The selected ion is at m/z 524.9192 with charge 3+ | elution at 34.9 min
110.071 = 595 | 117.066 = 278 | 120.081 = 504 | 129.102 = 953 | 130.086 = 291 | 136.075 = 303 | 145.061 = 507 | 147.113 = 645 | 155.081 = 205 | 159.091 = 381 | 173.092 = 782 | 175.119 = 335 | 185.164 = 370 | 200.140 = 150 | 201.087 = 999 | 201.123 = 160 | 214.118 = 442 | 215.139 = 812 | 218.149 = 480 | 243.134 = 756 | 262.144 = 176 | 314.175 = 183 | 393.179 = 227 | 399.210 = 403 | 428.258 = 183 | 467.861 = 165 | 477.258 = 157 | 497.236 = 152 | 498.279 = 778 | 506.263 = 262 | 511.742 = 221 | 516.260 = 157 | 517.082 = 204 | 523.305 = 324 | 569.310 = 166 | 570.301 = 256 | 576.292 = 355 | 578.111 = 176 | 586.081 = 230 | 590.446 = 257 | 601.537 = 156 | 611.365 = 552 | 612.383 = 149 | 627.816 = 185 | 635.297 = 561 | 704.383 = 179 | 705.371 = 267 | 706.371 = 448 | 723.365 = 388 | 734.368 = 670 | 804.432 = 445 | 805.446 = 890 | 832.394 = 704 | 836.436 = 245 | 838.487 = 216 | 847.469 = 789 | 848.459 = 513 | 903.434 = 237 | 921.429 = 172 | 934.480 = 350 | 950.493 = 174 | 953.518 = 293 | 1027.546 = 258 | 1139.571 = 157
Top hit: SGSSDWDNLIVHSR [99%]
Chemical formula: C66H101N21O24
Calculated mass: 1571.7328 Da
Share of listed intensity explained: 21%
Bonds covered: 9 of 13
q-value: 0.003
Organism: Homo sapiens
Measured neutral mass: 1571.736 Da
Peptide ends: one end was not made by the enzyme
Residues the ladder does not order: S1-G2, N8-L9, H12-S13
Peak identities:
110.071	Imm-H
117.066	a_2+
145.061	b_2+
159.091	Imm-W
175.119	y_1+
399.210	y_3+
477.258	y_8++
498.279	y_4+
570.301	y_9++
611.365	y_5+
627.816	y_10++
838.487	y_7+
953.518	y_8+

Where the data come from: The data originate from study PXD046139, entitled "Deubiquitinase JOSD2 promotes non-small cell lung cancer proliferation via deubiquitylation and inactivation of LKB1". In terms of species, the sample is from Homo sapiens. Sample details: material: cell lysate affinity pull-down. The proteins had been digested by trypsin. Which instrument and fragmentation? Q Exactive Plus and HCD.